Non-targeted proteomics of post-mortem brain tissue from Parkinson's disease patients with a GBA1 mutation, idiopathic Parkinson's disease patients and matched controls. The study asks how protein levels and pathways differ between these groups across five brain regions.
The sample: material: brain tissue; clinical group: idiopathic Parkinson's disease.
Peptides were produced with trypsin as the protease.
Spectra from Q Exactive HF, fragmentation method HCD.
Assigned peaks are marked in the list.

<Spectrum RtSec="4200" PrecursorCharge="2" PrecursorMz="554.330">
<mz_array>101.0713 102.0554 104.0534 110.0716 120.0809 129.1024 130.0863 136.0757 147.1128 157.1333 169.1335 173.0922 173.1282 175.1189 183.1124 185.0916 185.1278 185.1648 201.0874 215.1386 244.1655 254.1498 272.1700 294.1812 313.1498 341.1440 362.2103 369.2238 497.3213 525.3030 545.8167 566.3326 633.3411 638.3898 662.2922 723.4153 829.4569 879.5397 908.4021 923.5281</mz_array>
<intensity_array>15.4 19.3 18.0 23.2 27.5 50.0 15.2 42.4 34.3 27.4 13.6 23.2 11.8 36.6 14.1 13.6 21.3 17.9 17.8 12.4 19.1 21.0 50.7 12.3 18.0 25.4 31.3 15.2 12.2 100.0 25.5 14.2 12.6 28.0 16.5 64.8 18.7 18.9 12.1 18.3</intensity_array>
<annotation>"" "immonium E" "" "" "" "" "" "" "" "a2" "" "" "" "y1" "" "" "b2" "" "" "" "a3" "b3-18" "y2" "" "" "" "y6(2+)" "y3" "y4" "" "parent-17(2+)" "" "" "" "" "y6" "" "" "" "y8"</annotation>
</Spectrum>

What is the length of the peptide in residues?
Length: 10 residues.

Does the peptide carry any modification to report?
No, none.

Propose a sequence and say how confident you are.
* ALSLPEKPPR (0.99)

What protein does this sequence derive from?
Kelch repeat and BTB domain-containing protein 11 (KBTBD11, O94819), residues 608 to 617.

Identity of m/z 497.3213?
Ion y4 is the peak at m/z 497.3213: the last 4 residues (KPPR), charge 1+.

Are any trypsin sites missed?
Count: 0.